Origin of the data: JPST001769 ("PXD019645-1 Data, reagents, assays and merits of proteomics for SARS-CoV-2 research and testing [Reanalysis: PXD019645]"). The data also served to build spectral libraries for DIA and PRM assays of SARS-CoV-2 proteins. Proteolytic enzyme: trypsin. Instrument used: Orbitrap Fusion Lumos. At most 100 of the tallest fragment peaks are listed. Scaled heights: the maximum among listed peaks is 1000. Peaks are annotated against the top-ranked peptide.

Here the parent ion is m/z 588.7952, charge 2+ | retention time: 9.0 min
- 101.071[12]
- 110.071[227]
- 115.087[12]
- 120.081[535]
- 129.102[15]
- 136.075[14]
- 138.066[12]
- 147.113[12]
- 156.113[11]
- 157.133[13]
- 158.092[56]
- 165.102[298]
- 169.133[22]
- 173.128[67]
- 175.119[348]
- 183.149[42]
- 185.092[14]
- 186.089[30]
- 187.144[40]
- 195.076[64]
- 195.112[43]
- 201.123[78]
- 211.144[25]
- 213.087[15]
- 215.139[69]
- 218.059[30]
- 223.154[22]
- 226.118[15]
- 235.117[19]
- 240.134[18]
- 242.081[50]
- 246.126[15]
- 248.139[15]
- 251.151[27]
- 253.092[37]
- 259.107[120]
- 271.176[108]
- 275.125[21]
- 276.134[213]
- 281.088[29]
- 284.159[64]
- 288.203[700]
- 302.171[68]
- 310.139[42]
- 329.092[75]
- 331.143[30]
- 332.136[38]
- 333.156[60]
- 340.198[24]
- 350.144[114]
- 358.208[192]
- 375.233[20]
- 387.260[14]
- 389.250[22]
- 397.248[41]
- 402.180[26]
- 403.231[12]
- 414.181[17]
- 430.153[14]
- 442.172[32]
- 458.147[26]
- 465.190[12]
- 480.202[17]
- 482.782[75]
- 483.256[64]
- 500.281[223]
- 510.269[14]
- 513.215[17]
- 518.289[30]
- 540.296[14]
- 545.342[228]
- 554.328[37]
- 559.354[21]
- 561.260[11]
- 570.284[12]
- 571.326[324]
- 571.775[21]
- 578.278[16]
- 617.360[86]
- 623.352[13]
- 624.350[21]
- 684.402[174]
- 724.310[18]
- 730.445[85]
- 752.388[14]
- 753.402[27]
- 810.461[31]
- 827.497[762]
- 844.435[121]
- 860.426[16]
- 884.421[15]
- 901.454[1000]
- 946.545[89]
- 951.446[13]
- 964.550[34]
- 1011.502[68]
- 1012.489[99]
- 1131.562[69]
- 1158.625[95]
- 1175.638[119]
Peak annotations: 101.071 = Imm-Q | 120.081 = Imm-F | 158.092 = y(1)-17 | 175.119 = y(1) | 185.092 = int. PD-28 | 186.089 = int. QG | 213.087 = int. PD | 218.059 = int. GC[Carbamidomethyl] | 248.139 = a(2) | 259.107 = b(2)-17 | 271.176 = y(2)-17 | 276.134 = b(2) | 288.203 = y(2) | 331.143 = int. GC[Carbamidomethyl]L | 333.156 = b(3) | 402.180 = int. GC[Carbamidomethyl]LA | 403.231 = y(3) | 483.256 = y(4)-17 | 500.281 = y(4) | 684.402 = y(6) | 844.435 = y(7) | 884.421 = y(8)-17 | 901.454 = y(8) | 1011.502 = y(9)-18 | 1012.489 = y(9)-17
Call: FQGC[Carbamidomethyl]LAPDIR [almost certain, 99%]
PTMs: carbamidomethylation on C4
Chemical formula: C51H81N15O15S
Theoretical neutral mass: 1175.5757 Da
Precursor mass error: +0.1 ppm
Bonds covered: 7 of 9
Neutral mass: 1175.576 Da